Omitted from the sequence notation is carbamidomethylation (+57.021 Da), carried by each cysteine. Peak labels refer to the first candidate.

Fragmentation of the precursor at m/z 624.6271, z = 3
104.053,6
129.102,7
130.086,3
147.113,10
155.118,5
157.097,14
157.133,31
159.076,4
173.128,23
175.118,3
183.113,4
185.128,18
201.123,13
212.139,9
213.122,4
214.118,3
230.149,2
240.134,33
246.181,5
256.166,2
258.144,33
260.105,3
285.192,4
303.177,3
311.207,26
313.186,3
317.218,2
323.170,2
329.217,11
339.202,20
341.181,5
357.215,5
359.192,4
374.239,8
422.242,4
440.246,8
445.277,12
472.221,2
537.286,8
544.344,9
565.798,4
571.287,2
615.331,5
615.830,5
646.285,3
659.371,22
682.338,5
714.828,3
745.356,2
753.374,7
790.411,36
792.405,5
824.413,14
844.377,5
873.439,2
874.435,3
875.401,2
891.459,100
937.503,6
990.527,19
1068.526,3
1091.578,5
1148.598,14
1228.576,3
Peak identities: {"104.053": "imm M", "157.133": "a2", "175.118": "y1", "185.128": "b2", "256.166": "b3", "285.192": "a4", "303.177": "y2", "313.186": "b4", "682.338": "y5", "714.828": "y12++", "753.374": "y6", "824.413": "y7", "844.377": "y15++", "937.503": "y8", "1228.576": "y10"}
Peptide: ALAGMAECMIAANQHQR
Conf.: likely
Lower-ranked matches: AIAGMAECMIAANQHQR [long shot]
Probable co-eluting peptide: VGTVTMDVAGAVK [z=2] - y1 147.113, b2 157.097, y2 246.181, b3 258.144, y3 317.218, b4 357.215, y4 374.239, y5 445.277, y6 544.344, y7 659.371, y8 790.411, b9 874.435, y9 891.459, y10 990.527, y11 1091.578, y12 1148.598

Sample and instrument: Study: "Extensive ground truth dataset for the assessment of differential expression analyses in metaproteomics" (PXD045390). Proteins were digested with trypsin. Acquired on Orbitrap Exploris 480 with HCD.